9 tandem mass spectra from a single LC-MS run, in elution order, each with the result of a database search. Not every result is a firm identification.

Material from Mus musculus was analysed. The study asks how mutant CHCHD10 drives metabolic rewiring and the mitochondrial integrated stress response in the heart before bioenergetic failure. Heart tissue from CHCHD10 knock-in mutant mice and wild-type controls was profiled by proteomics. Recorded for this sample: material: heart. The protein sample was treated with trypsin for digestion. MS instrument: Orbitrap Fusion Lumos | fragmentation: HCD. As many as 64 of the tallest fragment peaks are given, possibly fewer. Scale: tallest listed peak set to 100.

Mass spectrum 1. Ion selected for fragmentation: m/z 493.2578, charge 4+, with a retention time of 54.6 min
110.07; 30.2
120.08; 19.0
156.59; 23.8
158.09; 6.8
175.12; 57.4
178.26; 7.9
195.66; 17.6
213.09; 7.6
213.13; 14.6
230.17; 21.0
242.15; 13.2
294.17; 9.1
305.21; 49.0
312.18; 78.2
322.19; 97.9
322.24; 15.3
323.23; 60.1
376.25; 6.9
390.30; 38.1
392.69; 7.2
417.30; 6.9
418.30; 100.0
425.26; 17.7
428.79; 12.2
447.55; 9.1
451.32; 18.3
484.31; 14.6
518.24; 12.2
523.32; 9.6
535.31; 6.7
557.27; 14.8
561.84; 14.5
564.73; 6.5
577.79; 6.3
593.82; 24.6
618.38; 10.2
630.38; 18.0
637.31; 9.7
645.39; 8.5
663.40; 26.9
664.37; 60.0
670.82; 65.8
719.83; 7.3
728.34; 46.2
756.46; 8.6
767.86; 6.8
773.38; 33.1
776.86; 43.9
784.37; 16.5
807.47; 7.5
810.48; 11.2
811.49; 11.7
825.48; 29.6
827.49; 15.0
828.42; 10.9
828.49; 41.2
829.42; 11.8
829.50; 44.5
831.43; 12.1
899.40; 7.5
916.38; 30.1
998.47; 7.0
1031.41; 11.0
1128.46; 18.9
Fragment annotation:
110.07,Imm-H
120.08,Imm-F
156.59,y2²⁺
158.09,y1-NH3
175.12,y1
213.09,int. PD
213.13,y3²⁺
294.17,y2-H2O
305.21,intact tag
312.18,y2
390.30,a1
392.69,y6²⁺
418.30,b1
425.26,y3
447.55,y11³⁺
518.24,y13³⁺
577.79,y9²⁺
593.82,b8²⁺
630.38,b3
637.31,y5
670.82,y11²⁺
719.83,y12-NH3²⁺
728.34,y12²⁺
767.86,y13-H2O²⁺
773.38,b11²⁺
776.86,y13²⁺
784.37,y6
899.40,y7
998.47,y8
Best match: (+304.21)-IPDGERVDFD(-18.01)DIHR [0.45]; else (+304.21)-IPDGERVDFDD(-18.01)IHR [0.45]
Positional isomers that this scan does not fully resolve.

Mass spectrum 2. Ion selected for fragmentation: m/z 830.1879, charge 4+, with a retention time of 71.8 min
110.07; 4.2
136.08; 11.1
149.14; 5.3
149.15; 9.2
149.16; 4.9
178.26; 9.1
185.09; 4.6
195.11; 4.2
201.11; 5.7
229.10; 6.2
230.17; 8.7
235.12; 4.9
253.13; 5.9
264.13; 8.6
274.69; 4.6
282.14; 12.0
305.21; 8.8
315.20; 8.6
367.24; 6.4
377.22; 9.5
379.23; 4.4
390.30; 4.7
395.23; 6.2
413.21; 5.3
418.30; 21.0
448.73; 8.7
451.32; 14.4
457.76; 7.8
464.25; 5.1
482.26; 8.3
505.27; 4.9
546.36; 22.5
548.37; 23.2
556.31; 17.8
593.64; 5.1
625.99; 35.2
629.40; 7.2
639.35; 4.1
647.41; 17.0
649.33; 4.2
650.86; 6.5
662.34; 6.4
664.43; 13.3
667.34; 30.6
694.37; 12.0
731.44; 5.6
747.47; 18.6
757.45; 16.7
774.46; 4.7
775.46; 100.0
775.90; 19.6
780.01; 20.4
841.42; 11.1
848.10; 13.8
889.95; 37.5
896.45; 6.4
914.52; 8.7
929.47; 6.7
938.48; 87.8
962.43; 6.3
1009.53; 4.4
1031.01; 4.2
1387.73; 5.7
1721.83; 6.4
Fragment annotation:
136.08,Imm-Y
185.09,int. PS
195.11,int. PP
201.11,int. PM-CO
229.10,int. PM
264.13,int. PPS-H2O
282.14,int. PPS
305.21,intact tag
390.30,a1
395.23,int. PPSL
418.30,b1
451.32,y1
457.76,y4²⁺
482.26,int. PPSLS
546.36,b2
593.64,y12³⁺
625.99,y13³⁺
629.40,b3-H2O
647.41,b3
650.86,y8²⁺
694.37,y9²⁺
747.47,a4
757.45,b4-H2O
775.46,b4
775.90,y10²⁺
841.42,y11²⁺
848.10,y20³⁺
889.95,y12²⁺
914.52,y4
929.47,y13-H2O²⁺
938.48,y13²⁺
1031.01,y15²⁺
1387.73,y9
Best match: (+304.21)-LQTQPPSLSGQPPMYSGTLDC(+57.02)FRK(+304.21) via the M+1 peak [0.95]

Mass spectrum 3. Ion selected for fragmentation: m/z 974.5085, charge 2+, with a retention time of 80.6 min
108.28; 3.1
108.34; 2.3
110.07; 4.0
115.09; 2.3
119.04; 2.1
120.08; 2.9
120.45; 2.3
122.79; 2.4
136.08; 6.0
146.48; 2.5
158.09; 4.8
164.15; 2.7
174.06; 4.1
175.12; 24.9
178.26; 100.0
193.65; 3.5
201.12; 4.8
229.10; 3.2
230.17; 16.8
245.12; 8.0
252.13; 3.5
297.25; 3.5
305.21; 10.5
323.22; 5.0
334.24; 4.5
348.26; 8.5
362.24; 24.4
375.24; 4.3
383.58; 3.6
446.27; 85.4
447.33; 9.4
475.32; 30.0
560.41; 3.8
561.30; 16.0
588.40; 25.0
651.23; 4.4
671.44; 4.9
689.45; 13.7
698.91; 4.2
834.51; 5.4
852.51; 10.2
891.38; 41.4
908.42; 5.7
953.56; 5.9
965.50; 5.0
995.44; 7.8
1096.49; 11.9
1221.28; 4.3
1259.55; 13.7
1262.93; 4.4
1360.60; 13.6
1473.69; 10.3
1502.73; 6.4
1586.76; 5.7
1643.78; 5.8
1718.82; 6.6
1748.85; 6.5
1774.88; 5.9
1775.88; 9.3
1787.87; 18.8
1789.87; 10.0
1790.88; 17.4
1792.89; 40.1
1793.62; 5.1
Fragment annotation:
136.08,Imm-Y
158.09,y1-NH3
175.12,y1
201.12,int. LS
245.12,y2-NH3
305.21,intact tag
334.24,a1
362.24,b1
375.24,y3
446.27,y4
447.33,a2
475.32,b2
560.41,a3
561.30,y5
588.40,b3
671.44,b4-H2O
689.45,b4
834.51,b5-H2O
852.51,b5
891.38,y7-NH3
953.56,b6
965.50,p-H2O²⁺
995.44,y8
1096.49,y9
1259.55,y10
1360.60,y11
1473.69,y12
1502.73,b10
1586.76,y13
Best match: (+304.21)-GLLTYTSW(+31.99)EDALSR [0.90]

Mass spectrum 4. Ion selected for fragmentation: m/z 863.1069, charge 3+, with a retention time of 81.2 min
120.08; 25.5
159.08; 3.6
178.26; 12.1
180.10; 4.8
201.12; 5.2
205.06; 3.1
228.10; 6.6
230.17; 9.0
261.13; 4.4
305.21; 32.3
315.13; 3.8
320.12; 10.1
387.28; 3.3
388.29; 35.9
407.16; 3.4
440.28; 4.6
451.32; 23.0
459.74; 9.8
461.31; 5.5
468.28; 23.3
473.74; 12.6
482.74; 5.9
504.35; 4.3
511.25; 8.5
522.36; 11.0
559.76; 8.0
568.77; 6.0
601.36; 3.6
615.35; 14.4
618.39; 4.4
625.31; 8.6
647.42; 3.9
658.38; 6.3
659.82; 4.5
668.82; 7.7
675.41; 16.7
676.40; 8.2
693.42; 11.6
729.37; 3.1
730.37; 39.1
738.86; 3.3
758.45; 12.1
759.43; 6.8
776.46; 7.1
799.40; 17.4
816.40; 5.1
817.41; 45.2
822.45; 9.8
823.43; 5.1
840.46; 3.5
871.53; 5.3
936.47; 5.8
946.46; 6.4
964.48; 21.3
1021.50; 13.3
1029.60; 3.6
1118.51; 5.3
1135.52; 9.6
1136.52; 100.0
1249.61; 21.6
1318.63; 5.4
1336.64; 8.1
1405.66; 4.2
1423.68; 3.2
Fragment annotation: no ion series assigned
Best match: unknown

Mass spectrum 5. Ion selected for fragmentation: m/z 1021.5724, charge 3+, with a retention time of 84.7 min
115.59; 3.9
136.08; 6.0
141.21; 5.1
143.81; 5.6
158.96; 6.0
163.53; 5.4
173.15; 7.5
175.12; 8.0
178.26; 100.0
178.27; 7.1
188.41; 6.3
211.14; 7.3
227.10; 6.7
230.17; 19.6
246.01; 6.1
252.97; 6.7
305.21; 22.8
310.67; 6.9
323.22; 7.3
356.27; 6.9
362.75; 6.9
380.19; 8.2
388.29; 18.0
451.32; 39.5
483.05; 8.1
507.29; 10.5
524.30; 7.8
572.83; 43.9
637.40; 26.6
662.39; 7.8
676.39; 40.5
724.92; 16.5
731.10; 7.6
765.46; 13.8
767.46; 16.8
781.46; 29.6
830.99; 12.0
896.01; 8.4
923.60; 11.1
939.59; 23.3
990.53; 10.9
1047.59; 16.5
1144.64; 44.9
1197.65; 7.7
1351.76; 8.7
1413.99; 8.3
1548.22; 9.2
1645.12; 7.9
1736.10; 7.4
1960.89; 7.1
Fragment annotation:
211.14,int. PL
227.10,int. EP
305.21,intact tag
380.19,int. PPAN
451.32,y1
507.29,b1
524.30,y6²⁺
572.83,y7²⁺
637.40,y2
676.39,b5²⁺
724.92,b6²⁺
765.46,y3
781.46,b7²⁺
830.99,b8²⁺
939.59,b2
1047.59,y6
1144.64,y7
1351.76,b5
Best match: (+304.21)-W(+15.99)K(+304.21)PWEPLVEEPPANQWK(+304.21) [0.70]

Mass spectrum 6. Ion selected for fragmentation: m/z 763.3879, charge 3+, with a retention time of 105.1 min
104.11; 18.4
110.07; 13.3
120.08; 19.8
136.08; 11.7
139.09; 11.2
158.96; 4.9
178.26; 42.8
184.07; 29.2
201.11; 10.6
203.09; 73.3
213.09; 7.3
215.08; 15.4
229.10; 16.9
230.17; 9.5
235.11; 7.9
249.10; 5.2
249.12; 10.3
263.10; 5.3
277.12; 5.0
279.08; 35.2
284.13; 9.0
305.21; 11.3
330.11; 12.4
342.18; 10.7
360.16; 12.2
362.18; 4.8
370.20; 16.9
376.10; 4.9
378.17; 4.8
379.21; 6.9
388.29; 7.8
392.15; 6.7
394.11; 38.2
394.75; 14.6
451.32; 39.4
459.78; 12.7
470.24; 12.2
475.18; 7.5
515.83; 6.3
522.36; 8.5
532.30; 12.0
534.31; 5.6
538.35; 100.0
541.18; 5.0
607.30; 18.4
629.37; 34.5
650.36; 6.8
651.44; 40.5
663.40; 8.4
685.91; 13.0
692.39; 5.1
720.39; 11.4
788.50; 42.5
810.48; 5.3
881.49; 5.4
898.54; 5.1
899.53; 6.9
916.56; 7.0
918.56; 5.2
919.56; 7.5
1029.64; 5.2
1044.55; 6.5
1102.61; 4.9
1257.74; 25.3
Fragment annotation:
110.07,Imm-H
120.08,Imm-F
201.11,int. PM-CO
215.08,b2-CH4SO
229.10,int. PM
235.11,int. DF-CO
249.12,int. TF
263.10,int. DF
277.12,int. FE
279.08,b2
305.21,intact tag
330.11,b3-CH4SO
342.18,int. LPM
360.16,int. FET-H2O
376.10,b3-H2O
378.17,int. FET
379.21,int. LQH
392.15,int. DFE
394.11,b3
394.75,y4²⁺
451.32,y1
470.24,int. PMLQ
538.35,y2
541.18,b4
607.30,int. PMLQH
629.37,y8²⁺
651.44,y3
685.91,y9²⁺
720.39,int. PMLQHI
788.50,y4
898.54,y5-H2O
899.53,y5-NH3
916.56,y5
1029.64,y6
1257.74,y8
Best match: M(+15.99)MDFETFLPMLQHISK(+304.21) [0.70]; else MM(+15.99)DFETFLPMLQHISK(+304.21) [0.30]
Positional isomers that this scan does not fully resolve.

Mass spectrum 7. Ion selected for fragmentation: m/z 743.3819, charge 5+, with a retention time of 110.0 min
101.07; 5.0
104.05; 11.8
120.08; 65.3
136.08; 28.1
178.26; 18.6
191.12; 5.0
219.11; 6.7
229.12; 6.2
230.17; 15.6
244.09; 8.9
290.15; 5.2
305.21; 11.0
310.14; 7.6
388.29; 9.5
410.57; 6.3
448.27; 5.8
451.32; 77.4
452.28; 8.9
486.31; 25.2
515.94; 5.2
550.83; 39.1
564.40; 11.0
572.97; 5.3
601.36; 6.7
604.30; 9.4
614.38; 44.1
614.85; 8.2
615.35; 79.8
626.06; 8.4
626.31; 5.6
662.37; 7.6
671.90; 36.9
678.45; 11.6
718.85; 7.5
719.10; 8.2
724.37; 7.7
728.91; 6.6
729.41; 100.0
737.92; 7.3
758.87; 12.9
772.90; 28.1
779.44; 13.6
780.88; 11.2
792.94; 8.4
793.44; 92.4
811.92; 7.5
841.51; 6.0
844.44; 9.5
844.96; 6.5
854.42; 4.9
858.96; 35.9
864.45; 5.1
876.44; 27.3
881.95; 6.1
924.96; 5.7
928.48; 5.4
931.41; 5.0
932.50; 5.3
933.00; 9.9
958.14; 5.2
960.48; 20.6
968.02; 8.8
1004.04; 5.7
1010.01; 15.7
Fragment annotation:
101.07,Imm-Q
104.05,Imm-M
120.08,Imm-F
136.08,Imm-Y
191.12,int. FA-CO
219.11,int. FA
229.12,int. ID
244.09,int. DQ
290.15,int. FAA
305.21,intact tag
451.32,y1
452.28,b1
486.31,b3²⁺
550.83,b4²⁺
614.38,y2
615.35,b5²⁺
671.90,b6²⁺
729.41,y3
780.88,y11²⁺
793.44,b8²⁺
854.42,y12²⁺
858.96,b9²⁺
932.50,b10²⁺
933.00,b10²⁺ 13C
968.02,b11²⁺
Best match: (+304.21)-FSK(+304.21)EEIDQMFAAFPPDVTGNLDYK(+304.21) and a calcium ion in place of two protons (+37.947 Da), position not fixed by the fragments [0.90]

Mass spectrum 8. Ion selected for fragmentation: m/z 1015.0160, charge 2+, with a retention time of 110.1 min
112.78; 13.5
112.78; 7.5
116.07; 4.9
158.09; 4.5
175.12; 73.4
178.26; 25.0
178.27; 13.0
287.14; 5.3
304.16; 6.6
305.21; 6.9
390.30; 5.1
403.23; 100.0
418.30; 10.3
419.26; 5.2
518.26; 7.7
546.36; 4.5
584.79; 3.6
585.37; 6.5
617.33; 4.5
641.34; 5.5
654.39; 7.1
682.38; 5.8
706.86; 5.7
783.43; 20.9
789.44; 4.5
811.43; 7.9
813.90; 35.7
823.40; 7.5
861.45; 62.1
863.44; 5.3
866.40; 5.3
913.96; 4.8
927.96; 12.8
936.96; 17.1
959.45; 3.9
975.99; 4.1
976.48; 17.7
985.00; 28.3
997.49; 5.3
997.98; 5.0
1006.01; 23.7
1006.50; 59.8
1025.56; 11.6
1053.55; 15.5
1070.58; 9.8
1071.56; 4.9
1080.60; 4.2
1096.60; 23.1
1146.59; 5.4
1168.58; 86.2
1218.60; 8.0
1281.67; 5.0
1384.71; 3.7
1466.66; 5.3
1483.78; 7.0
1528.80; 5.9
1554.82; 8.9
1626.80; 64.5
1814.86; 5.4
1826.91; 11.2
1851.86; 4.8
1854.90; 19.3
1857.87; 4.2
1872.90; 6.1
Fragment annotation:
158.09,y1-NH3
175.12,y1
287.14,y2-NH3
304.16,y2
305.21,intact tag
390.30,a1
403.23,y3
418.30,b1
518.26,y4
546.36,b2
617.33,y5
783.43,a4
811.43,b4
861.45,y7
959.45,y8-NH3
976.48,y8
1006.01,p-H2O²⁺
1006.50,p-NH3²⁺
1025.56,a6
1053.55,b6
1168.58,b7
1218.60,y10
1281.67,b8
1466.66,y12-NH3
1626.80,b11
1826.91,a13
1854.90,b13
Best match: (+304.21)-LQNEIEDLMVDVER plus a sodium ion in place of a proton (+21.982 Da), site not determined [0.90]

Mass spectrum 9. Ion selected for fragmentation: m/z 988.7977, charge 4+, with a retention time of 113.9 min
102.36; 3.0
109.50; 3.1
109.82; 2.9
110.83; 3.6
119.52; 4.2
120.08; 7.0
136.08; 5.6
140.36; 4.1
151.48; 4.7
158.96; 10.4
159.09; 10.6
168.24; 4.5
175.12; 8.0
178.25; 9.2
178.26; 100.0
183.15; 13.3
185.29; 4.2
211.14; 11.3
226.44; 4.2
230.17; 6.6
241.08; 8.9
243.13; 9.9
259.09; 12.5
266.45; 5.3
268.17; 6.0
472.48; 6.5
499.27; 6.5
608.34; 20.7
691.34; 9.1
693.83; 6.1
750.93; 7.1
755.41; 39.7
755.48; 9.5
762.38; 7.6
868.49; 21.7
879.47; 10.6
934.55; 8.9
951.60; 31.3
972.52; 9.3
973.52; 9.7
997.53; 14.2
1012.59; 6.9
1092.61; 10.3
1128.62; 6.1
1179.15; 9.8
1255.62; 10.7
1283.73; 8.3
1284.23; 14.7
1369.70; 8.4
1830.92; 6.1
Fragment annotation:
120.08,Imm-F
136.08,Imm-Y
175.12,y1
268.17,int. PGL
608.34,b3
755.41,b4
755.48,y7
868.49,b5
934.55,y14²⁺
951.60,y9
997.53,b6
1012.59,y16²⁺
1092.61,y17²⁺
1255.62,b8
Best match: (+304.21)-TMAFLEEELP(+15.99)ITAC(+57.02)GVYTYGK(+304.21)PVPGLVTLR via the M+2 peak [0.75]